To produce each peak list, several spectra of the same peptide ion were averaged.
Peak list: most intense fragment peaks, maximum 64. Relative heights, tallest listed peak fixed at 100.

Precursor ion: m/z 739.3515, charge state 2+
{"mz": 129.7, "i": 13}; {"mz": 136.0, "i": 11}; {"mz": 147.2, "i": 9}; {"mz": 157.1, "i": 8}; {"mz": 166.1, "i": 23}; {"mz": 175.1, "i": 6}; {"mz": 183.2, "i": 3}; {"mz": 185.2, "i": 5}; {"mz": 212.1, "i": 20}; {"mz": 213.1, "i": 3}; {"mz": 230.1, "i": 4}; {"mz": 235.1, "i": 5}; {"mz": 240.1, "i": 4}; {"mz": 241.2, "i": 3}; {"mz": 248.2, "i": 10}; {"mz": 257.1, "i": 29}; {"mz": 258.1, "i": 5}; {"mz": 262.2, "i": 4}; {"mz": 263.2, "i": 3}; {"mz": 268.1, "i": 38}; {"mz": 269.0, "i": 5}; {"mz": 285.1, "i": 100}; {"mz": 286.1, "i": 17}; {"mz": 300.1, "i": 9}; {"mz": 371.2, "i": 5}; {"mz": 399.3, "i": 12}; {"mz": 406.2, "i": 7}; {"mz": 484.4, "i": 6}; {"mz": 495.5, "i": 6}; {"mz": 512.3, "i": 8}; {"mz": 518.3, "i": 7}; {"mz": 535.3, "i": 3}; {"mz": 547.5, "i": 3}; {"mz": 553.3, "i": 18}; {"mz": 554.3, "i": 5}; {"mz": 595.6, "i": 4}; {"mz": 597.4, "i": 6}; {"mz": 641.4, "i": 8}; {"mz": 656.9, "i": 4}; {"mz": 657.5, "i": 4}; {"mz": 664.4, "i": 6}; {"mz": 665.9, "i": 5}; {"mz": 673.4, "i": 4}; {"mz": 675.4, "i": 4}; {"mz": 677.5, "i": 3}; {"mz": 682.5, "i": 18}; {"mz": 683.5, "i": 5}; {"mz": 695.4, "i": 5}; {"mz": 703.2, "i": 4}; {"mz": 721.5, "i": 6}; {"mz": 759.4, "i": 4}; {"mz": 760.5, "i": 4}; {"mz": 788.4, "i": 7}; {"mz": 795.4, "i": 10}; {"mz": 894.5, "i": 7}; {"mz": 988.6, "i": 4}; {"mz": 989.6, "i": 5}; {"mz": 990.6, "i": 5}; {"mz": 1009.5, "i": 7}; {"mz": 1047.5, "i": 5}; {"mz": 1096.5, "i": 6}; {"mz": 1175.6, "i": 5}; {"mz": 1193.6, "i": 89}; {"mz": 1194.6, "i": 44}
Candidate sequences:
1. FHPSDVIEFGSDK (99%)
Modified residues: none
Peak labels:
  147.2 y_1
  262.2 y_2
  406.2 y_4
  553.3 y_5
  682.5 y_6
  795.4 y_7
  894.5 y_8
  1009.5 y_9
  1096.5 y_10
  1193.6 y_11
  597.4 y_11 2+
  665.9 y_12 2+
  285.1 b_2
  535.3 y_5-H2O
  1175.6 y_11-H2O
  257.1 a_2
  554.3 y_5 13C
  1194.6 y_11 13C

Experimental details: The sample was prepared from Zea mays. MS/MS fragmentation: HCD. Fragment masses are of low resolution, good to about 0.5 m/z.